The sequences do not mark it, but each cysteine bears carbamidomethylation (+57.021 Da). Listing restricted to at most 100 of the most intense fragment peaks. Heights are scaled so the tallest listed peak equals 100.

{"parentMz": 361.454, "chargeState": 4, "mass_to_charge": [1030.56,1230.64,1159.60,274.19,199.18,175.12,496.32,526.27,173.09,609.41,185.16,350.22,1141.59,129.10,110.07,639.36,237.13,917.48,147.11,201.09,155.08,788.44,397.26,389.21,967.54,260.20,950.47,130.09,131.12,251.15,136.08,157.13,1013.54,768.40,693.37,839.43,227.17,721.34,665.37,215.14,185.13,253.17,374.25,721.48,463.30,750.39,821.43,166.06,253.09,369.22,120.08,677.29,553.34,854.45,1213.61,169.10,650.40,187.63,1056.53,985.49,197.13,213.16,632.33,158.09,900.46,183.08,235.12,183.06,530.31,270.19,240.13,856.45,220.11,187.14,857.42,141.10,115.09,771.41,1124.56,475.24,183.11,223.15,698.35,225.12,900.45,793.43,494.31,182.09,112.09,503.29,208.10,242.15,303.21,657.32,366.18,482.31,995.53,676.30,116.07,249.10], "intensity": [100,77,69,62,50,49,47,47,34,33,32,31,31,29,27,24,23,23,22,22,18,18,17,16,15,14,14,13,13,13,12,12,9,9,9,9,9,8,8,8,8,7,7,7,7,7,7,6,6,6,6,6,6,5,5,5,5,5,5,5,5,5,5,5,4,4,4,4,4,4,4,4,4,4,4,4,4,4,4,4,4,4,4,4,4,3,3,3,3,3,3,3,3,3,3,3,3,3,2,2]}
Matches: {"VIAEIEREEAKR": 0.99}
Calculated monoisotopic mass: 1441.7889 Da
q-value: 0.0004
Precursor neutral mass: 1441.787 Da
Residues whose order the peaks leave open: V1-I2
Annotation: immonium R-NH3 = 112.09 | y1-NH3 = 158.09 | y1 = 175.12 | a2 = 185.16 | y3(2+) = 187.63 | b2 = 213.16 | y2 = 303.21 | y3 = 374.25 | y4 = 503.29 | b9-H2O(2+) = 526.27 | y5 = 632.33 | y6-NH3 = 771.41 | y6 = 788.44 | y7-NH3 = 900.45 | y7 = 917.48 | y8-NH3 = 1013.54 | y8 = 1030.56 | y9-H2O = 1141.59 | y9 = 1159.60 | y10-NH3 = 1213.61 | y10 = 1230.64

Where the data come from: Species listed for the study: Spodoptera frugiperda and Trichoplusia ni. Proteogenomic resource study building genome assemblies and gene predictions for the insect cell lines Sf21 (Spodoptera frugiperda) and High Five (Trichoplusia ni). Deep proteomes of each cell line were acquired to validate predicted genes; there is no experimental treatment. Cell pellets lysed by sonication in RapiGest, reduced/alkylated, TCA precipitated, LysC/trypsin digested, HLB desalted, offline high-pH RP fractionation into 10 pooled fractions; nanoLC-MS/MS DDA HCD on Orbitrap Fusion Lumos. Conditions of this sample: strain: Sf21; material: cells; extract: tryptic peptides, high pH reversed-phase prefractionated; method: MaxQuant Andromeda peak list, HCD FTMS. Protease used: trypsin. These are deconvoluted peaks, so an ion of higher charge, the precursor included, can appear at its 1+ m/z.